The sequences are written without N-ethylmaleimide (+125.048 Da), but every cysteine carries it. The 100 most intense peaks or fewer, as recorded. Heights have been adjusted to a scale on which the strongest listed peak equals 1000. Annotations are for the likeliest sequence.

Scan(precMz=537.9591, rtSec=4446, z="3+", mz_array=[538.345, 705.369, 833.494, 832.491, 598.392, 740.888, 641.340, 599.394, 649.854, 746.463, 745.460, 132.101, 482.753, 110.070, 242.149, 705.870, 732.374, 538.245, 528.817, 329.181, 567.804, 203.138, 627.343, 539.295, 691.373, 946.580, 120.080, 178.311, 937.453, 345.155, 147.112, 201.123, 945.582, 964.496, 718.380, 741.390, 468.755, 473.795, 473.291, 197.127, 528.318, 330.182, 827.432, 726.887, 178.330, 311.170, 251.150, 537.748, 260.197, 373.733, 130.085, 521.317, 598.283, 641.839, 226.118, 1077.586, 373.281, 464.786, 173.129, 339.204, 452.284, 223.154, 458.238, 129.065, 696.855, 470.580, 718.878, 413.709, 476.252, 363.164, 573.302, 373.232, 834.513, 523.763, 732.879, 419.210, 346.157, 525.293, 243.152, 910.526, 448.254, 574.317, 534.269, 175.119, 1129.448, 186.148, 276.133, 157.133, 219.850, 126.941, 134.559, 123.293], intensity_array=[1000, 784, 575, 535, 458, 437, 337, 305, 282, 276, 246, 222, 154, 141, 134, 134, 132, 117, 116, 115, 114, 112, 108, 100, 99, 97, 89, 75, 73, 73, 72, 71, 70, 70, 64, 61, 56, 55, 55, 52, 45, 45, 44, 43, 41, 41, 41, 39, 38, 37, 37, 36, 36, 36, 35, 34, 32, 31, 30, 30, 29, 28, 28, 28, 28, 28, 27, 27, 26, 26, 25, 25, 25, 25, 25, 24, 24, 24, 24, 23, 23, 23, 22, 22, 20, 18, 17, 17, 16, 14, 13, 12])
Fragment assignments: 132.10 [y1+ +L], 203.14 [y2+ +A], 419.21 [b3+ +FDR], 827.43 [b7+], 964.50 [b8+ +H], 482.75 [b8++], 1077.59 [b9+ +I], 567.80 [b10++ +G], 641.34 [b11++ +F], 705.37 [b12++ +Q], 740.89 [b13++ +A], 696.86 [b12-NH3++], 732.37 [b13-NH3++], 110.07 [imm(H)], 120.08 [imm(F)], 641.84 [b11++ isotope], 705.87 [b12++ isotope], 732.88 [b13-NH3++ isotope], 741.39 [b13++ isotope]
Proposed peptide: FDRPPTLHIGFQAL [firm]
Molecular formula: C76H114N20O19
Cleavages seen: 8 of 13
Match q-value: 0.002
Neutral mass: 1610.855 Da
Residues whose order the peaks leave open: F1-R3, P4-L7

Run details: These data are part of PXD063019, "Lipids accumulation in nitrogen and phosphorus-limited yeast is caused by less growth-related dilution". Species in the dataset: Yarrowia lipolytica and Rhodotorula toruloides. Conditions of this sample: strain: IFO0880; material: cells; method: label-free data-dependent acquisition, Orbitrap Fusion Lumos. Digestion of the proteins employed trypsin. MS/MS fragmentation: HCD.